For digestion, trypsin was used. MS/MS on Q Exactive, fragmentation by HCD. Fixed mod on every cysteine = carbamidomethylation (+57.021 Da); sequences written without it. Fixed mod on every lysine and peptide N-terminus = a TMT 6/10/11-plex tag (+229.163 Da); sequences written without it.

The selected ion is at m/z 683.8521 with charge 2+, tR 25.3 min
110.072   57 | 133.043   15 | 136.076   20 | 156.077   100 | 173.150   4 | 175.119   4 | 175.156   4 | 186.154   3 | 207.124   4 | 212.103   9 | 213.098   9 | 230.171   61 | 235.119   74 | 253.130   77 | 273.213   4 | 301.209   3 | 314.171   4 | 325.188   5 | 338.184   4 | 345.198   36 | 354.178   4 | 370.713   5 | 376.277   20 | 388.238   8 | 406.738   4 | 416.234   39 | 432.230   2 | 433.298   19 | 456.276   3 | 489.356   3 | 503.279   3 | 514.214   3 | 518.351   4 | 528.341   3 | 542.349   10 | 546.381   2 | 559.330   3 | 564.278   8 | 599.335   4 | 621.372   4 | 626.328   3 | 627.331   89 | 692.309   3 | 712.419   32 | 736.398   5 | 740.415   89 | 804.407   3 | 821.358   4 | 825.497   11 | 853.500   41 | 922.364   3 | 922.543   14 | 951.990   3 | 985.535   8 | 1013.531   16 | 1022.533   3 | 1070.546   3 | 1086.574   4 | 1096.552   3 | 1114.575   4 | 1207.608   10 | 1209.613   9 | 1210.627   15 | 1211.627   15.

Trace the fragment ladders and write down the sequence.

With m/z 683.8521 and charge 2+, the precursor has a neutral mass of 1365.690 Da.

The y ions, taken from the C-terminus, build up from water plus a proton (19.018):
y1 156.077: +137.059 = H
y2 253.130: +97.053 = P
y3 354.178: +101.048 = T
y4 514.214: +160.036 = C(+57.02)
From: last y ion; to: whole peptide (MH+); difference: 852.48 = unidentified residues

b ions: N-terminus first, starting mass one proton (1.007):
b1 345.198: +344.191 = D with the terminal +229.16
b2 416.234: +71.036 = A
b4 627.331: +211.097 = a gap, perhaps N + P
b5 740.415: +113.084 = L/I
b6 853.500: +113.085 = L/I
b7 1013.531: +160.031 = C(+57.02)
b8 1114.575: +101.044 = T
b9 1211.627: +97.052 = P
Going from the last b ion to the whole peptide (MH+ minus water): 137.06 = H

What the steps support is DA<211.097>LLCTPH; they leave the rest open. Read L as L or I.

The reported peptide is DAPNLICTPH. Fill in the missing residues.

211.097 Da is PN, whose residues add up to 211.096.
The whole peptide comes to 1365.691 Da, against 1365.690 measured.

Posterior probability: 0.99
Annotation:
- 110.072: immonium H
- 133.043: immonium C(cam)
- 156.077: y1
- 212.103: PN internal
- 230.171: whole tag
- 235.119: y2-H2O
- 253.130: y2
- 325.188: PNL internal
- 345.198: b1
- 354.178: y3
- 388.238: a2
- 416.234: b2
- 514.214: y4
- 599.335: a4
- 627.331: b4
- 712.419: a5
- 740.415: b5
- 853.500: b6
- 985.535: a7
- 1013.531: b7
- 1114.575: b8
- 1211.627: b9